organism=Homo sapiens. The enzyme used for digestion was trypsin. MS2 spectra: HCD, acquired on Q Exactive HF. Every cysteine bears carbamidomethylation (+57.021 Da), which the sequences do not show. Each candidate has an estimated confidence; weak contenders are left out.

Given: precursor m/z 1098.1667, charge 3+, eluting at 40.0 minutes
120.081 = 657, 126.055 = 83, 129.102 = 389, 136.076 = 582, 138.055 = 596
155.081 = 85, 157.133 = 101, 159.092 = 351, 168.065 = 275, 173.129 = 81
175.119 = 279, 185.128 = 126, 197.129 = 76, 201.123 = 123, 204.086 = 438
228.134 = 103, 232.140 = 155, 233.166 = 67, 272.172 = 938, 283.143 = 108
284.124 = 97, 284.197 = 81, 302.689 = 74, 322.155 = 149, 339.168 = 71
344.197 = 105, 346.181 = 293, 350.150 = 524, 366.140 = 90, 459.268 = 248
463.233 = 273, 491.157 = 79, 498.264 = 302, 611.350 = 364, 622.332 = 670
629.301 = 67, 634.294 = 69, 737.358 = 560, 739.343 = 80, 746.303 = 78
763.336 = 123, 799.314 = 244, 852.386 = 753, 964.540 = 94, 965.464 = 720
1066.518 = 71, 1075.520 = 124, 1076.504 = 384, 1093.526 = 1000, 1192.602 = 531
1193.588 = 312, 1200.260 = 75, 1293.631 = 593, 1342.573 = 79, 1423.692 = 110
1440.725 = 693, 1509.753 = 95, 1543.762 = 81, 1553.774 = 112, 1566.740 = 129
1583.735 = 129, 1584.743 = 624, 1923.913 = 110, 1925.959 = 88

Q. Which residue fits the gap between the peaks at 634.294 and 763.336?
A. Here the gap is 129.042, a match for glutamate (E) with its residue mass of 129.043.

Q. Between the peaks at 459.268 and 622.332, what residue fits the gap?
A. Observed difference: 163.064. Matching residue: tyrosine (Y). Residue mass: 163.063.

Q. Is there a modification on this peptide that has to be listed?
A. No, none.

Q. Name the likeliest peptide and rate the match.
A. YWLGNECSQDESGAAAIFTVQLDDYLNGR
Probability correct: 0.99

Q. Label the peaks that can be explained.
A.
120.081,immonium F
136.076,immonium Y
157.133,int(AI-CO)
159.092,immonium W
173.129,int(TV-CO)
175.119,y1
185.128,int(AI)
201.123,int(TV)
228.134,int(VQ)
232.140,y2
322.155,a2
346.181,y3
350.150,b2
459.268,y4
463.233,b3
491.157,int(NECS)
622.332,y5
634.294,b5
737.358,y6
746.303,b6-NH3
763.336,b6
852.386,y7
965.464,y8
1075.520,y9-H2O
1076.504,y9-NH3
1093.526,y9
1192.602,y10
1293.631,y11
1423.692,y12-NH3
1440.725,y12
1553.774,y13

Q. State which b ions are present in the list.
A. b2, b3, b5 and b6.